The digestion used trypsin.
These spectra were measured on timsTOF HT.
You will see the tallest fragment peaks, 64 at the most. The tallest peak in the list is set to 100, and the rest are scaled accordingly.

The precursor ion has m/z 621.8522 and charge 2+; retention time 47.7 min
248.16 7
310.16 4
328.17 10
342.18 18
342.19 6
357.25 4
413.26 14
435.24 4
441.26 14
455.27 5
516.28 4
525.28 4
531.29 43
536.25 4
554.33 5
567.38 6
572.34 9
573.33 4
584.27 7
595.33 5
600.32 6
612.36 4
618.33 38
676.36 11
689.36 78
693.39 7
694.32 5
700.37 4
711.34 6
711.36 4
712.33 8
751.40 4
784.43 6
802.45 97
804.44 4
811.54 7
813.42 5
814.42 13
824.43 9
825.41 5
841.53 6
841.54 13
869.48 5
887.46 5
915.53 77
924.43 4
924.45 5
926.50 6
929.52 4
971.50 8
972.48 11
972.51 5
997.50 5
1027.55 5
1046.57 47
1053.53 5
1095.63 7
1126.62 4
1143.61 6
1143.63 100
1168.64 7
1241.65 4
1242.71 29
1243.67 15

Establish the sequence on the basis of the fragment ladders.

Neutral precursor mass: 1241.690 Da, from m/z 621.8522 at charge 2+.

Reading the y ions from the C-terminus, with water plus a proton (19.018) as the start:
y2 248.16: +229.14 = a gap that could be K + T
y4 531.29: +283.13 = a gap that could be P + W
y5 618.33: +87.04 = S
y6 689.36: +71.03 = A
y7 802.45: +113.09 = L/I
y8 915.53: +113.08 = L/I
y9 1046.57: +131.04 = M
y10 1143.63: +97.06 = P
From the last y ion to the intact peptide (MH+): 99.07 = V

From the N-terminus, the b series, with one proton (1.007) as its origin:
b? 328.17: +327.16 = residues left unassigned
b? 441.26: +113.09 = L/I
b? 554.33: +113.07 = L/I

Reading, N- to C-terminus: VPMLLAS{283.13}{229.14} (unresolved stretches are given as masses). Leu and Ile weigh the same, so both are written L.

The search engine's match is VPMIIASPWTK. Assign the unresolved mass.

Gap 283.13 -> PW (283.132)
Gap 229.14 -> TK (229.143)
Its calculated mass is 1241.684 Da, and the precursor gives 1241.690.

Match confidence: firm
Annotated peaks:
- 1143.63: y_10
- 802.45: y_7
- 689.36: y_6
- 915.53: y_8
- 1046.57: y_9
- 531.29: y_4
- 618.33: y_5
- 342.18: internal PMI
- 441.26: b_4
- 413.26: a_4
- 328.17: b_3
- 248.16: y_2
- 600.32: y_5-H2O
- 784.43: y_7-H2O
- 455.27: internal PMII
- 554.33: b_5
- 310.16: b_3-H2O